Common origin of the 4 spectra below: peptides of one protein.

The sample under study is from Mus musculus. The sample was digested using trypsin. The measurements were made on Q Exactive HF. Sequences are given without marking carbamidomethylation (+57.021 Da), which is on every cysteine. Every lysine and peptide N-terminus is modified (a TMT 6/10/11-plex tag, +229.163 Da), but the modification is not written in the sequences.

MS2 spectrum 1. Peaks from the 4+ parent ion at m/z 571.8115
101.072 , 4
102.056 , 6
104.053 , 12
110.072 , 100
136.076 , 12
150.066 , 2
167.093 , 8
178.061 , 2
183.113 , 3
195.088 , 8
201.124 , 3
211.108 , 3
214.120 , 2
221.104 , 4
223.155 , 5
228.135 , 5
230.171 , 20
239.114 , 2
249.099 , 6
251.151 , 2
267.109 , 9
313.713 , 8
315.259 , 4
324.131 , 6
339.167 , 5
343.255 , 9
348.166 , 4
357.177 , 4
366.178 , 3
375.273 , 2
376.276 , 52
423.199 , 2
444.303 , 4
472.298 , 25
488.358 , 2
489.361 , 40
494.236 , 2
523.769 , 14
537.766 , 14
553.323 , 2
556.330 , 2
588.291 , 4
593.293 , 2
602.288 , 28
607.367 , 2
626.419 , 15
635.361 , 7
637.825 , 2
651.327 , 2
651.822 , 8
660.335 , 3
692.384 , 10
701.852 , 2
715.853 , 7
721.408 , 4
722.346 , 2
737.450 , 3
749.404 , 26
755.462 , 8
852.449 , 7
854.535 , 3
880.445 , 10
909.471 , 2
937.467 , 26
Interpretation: LEYGGMGHEVQVEHIK (confidence 99%)
Interpreted peaks: 101.072: immonium Q, 102.056: immonium E, 104.053: immonium M, 110.072: immonium H, 136.076: immonium Y, 167.093: int. GH-CO, 195.088: int. GH, 223.155: int. HI-CO, 228.135: int. VQ, 230.171: cleaved tag, 239.114: int. HE-CO, 249.099: int. HE-H2O, 251.151: int. HI, 267.109: int. HE, 313.713: y3++, 315.259: a1+, 324.131: int. GHE, 339.167: int. EVQ-H2O, 343.255: b1+, 348.166: int. HEV-H2O, 357.177: int. EVQ, 366.178: int. HEV, 376.276: y1+, 423.199: int. GHEV, 444.303: a2+, 472.298: b2+, 489.361: y2+, 494.236: int. HEVQ, 537.766: b8++, 602.288: b9++, 607.367: a3+, 626.419: y3+, 635.361: b3+, 651.822: b10++, 692.384: b4+, 715.853: b11++, 721.408: a5+, 737.450: y4-H2O+, 749.404: b5+, 755.462: y4+, 852.449: a6+, 854.535: y5+, 880.445: b6+, 909.471: a7+, 937.467: b7+

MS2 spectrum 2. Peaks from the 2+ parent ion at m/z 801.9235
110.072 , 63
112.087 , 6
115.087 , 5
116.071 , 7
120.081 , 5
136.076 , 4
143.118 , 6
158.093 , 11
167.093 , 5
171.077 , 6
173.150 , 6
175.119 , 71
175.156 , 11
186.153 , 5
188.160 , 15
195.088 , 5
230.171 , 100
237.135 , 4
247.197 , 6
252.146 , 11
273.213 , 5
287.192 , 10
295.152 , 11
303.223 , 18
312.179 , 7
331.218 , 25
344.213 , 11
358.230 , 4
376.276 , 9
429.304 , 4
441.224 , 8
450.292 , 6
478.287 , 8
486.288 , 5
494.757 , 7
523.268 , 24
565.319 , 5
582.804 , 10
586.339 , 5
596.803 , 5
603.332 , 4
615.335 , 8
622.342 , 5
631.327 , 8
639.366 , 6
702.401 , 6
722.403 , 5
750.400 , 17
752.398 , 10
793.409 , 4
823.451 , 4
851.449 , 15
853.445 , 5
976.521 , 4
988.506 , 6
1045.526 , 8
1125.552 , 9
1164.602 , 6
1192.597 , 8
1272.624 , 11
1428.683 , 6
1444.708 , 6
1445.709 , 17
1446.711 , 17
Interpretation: TFSGQTHGFVHR (confidence 99%)
Interpreted peaks: 110.072: immonium H, 112.087: immonium R-NH3, 120.081: immonium F, 158.093: y1-NH3+, 167.093: int. HG-CO, 175.119: y1+, 195.088: int. HG, 230.171: cleaved tag, 237.135: int. VH, 295.152: y2-NH3+, 303.223: a1+, 312.179: y2+, 331.218: b1+, 441.224: int. HGFV, 450.292: a2+, 478.287: b2+, 494.757: b7++, 523.268: b8++, 565.319: b3+, 596.803: b9++, 615.335: y5+, 622.342: b4+, 722.403: a5+, 750.400: b5+, 752.398: y6+, 793.409: precursor-NH3++, 823.451: a6+, 851.449: b6+, 853.445: y7+, 988.506: b7+, 1045.526: b8+, 1125.552: y10+, 1164.602: a9+, 1192.597: b9+, 1272.624: y11+

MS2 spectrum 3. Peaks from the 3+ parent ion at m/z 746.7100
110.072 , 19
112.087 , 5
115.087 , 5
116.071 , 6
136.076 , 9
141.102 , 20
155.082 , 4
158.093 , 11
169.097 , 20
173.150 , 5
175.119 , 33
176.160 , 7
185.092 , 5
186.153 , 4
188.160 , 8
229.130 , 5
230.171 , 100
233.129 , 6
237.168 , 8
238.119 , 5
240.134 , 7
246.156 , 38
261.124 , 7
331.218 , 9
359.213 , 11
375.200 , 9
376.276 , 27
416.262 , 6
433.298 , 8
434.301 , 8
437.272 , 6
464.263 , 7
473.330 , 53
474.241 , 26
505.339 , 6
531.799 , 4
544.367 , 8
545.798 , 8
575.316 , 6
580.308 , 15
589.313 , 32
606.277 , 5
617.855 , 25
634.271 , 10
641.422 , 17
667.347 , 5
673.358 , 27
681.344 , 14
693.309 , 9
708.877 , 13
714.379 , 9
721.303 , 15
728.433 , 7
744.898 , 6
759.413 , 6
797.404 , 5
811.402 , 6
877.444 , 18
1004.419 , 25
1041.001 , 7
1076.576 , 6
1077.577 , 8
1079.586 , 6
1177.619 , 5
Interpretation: EDCSPADKPYIEEAR (confidence 99%)
Interpreted peaks: 112.087: immonium R-NH3, 136.076: immonium Y, 158.093: y1-NH3+, 175.119: y1+, 229.130: y2-NH3+, 230.171: cleaved tag, 246.156: y2+, 331.218: a1+, 359.213: b1+, 375.200: y3+, 474.241: b2+, 606.277: a3+, 617.855: y8++, 634.271: b3+, 681.344: b8++, 693.309: a4+, 721.303: b4+, 759.413: y11++, 811.402: b10++, 877.444: y7+, 1004.419: b7+

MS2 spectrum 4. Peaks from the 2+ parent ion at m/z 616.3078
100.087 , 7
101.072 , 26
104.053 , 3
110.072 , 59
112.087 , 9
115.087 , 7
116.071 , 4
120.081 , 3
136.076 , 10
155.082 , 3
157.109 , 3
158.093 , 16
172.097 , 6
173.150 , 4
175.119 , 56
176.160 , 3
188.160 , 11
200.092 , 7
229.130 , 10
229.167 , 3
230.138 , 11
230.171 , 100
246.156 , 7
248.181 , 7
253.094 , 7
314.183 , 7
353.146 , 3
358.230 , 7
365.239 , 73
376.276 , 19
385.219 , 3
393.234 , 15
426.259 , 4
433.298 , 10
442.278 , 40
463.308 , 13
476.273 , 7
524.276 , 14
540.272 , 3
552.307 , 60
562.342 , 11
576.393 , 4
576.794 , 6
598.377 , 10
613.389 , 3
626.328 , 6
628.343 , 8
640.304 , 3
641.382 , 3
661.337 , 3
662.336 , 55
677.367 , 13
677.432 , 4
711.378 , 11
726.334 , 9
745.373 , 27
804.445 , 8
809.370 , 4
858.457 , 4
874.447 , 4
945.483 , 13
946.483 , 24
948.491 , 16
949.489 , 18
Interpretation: YM[+15.9949]ADM[+15.9949]IAR (confidence 99%)
Interpreted peaks: 104.053: immonium M, 112.087: immonium R-NH3, 136.076: immonium Y, 157.109: y1-H2O+, 158.093: y1-NH3+, 175.119: y1+, 229.130: y2-NH3+, 230.171: cleaved tag, 246.156: y2+, 365.239: a1+, 393.234: b1+, 442.278: y4-CH4SO+, 476.273: b2-CH4SO+, 540.272: b2+, 628.343: y6-CH4SO+, 662.336: b4-CH4SO+, 726.334: b4+, 809.370: b5-CH4SO+

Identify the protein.
Carboxymethylenebutenolidase homolog (Cmbl, Q8R1G2).

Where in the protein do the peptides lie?
LEYGGMGHEVQVEHIK (16-31), YMADMIAR (61-68), TFSGQTHGFVHR (206-217), EDCSPADKPYIEEAR (220-234).

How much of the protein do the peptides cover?
Residues covered: 51; residues in the protein: 245; coverage: 21%.